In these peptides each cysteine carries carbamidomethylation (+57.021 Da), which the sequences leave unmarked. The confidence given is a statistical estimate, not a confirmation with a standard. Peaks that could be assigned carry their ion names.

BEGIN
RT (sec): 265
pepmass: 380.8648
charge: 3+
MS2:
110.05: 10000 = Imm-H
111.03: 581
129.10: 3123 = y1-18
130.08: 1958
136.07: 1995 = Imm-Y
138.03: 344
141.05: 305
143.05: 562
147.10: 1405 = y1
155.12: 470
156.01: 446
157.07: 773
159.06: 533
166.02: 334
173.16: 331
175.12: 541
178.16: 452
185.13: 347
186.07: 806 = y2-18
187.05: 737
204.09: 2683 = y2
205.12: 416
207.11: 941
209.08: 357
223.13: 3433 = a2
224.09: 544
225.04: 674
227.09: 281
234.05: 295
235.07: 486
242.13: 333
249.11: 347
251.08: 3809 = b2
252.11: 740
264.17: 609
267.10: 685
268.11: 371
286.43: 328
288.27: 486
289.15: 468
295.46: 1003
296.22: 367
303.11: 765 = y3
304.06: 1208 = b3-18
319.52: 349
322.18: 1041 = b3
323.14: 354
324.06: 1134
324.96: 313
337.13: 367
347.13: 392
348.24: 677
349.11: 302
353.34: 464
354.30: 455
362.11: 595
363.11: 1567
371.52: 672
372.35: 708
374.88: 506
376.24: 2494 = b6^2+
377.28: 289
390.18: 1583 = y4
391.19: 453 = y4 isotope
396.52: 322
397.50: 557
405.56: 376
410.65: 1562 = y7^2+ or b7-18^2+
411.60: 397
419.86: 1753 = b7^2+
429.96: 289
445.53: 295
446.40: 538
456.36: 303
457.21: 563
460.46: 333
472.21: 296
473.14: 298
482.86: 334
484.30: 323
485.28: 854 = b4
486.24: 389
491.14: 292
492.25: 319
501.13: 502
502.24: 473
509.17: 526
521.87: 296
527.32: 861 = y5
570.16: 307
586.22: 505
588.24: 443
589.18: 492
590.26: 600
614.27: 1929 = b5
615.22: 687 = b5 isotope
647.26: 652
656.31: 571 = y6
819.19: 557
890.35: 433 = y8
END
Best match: HLAYEHSVGK
Posterior probability: 0.99
Next best: none
Modifications: none; Intensity explained: 53%; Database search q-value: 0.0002; Species: Homo sapiens; Residues the ladder does not order: H1-L2

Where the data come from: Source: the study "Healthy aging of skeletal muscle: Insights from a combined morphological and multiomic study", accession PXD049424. The origin of the sample is Homo sapiens. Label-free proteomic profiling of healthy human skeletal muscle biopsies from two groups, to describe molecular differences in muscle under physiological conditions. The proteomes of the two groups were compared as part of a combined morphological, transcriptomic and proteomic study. Conditions of this sample: material: skeletal muscle biopsy; clinical group: healthy (no neuromuscular disorder); extract: whole tissue protein lysate, tryptic digest. The digest was prepared with trypsin. Spectra were recorded on Orbitrap Fusion Lumos using HCD fragmentation. Fragment tolerance: 0.5 m/z.